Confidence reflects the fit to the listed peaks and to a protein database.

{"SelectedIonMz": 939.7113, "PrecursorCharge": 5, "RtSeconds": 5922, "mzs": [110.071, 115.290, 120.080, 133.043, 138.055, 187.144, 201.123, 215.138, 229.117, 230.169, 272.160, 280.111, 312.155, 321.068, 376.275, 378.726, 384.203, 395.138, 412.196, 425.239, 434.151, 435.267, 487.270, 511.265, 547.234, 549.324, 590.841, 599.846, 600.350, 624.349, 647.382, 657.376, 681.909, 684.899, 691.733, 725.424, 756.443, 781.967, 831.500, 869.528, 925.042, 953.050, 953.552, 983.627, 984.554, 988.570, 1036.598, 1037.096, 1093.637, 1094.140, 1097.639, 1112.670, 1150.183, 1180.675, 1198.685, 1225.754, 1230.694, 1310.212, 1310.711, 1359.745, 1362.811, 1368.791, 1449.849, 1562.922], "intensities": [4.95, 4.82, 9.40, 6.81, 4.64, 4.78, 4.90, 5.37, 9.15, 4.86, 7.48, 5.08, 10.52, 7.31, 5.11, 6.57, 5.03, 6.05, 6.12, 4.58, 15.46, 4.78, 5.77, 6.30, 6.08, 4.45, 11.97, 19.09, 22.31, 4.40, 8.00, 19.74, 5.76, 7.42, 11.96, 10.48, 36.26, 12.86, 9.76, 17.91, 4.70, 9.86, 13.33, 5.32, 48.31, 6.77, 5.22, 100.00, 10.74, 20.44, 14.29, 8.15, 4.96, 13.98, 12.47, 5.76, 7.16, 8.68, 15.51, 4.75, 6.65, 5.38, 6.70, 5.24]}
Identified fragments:
376.28  y1+ +K[TMT6plex]
983.63  y4+ +SYK[TMT6plex]
1112.67  y5+ +E
1225.75  y6+ +L
1362.81  y7+ +H
681.91  y7++
1449.85  y8+ +S
725.42  y8++
1562.92  y9+ +L
781.97  y9++
831.50  y10++ +V
953.05  y12++ +GW
988.57  y13++ +A
1037.10  y14++ +P
691.73  y14+++
1093.64  y15++ +L
1150.18  y16++ +L
1310.21  y18++ +C[Carbamidomethyl]C[Carbamidomethyl]
1359.75  y19++ +V
487.27  b2+ +[TMT6plex]-EQ
600.35  b3+ +L
657.38  b4+ +G
756.44  b5+ +V
869.53  b6+ +L
984.55  b7+ +D
1097.64  b8+ +I
1198.69  b9+ +T
1368.79  b11+ +IG
1180.68  b9-H2O+
187.14  int(IT-CO)
201.12  int(LS)
215.14  int(IT)
229.12  int(LD)
272.16  int(TIG)
321.07  int(C[Carbamidomethyl]C[Carbamidomethyl])
395.14  int(SC[Carbamidomethyl]F)
412.20  int(PAGW)
434.15  int(C[Carbamidomethyl]C[Carbamidomethyl]L)
511.27  int(PAGWV)
547.23  int(C[Carbamidomethyl]C[Carbamidomethyl]LL)
624.35  int(PAGWVL)
110.07  imm. H
120.08  imm. F
133.04  imm. C(cam)
230.17  tag ion
953.55  y12++ M+1
1094.14  y15++ M+1
1310.71  y18++ M+1
Possible sequences: {"[TMT6plex]-EQLGVLDITIGLTSC[Carbamidomethyl]FVC[Carbamidomethyl]C[Carbamidomethyl]LLPAGWVLSHLESYK[TMT6plex]K[TMT6plex]": "high, 99%"}
Precursor error: -2.0 ppm | Bonds covered: 24 of 34 | From protein: Cytochrome c oxidase subunit 8A, mitochondrial (Cox8a, Q64445) | Protein's organism: Mus musculus | Measured neutral mass: 4693.520 Da

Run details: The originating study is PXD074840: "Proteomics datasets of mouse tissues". The sample derives from Mus musculus. Conditions of this sample: strain: C57BL/6N; sex: male and female mixed in TMT set. Protease: trypsin. Mass spectrometer Orbitrap Exploris 240, fragmentation HCD.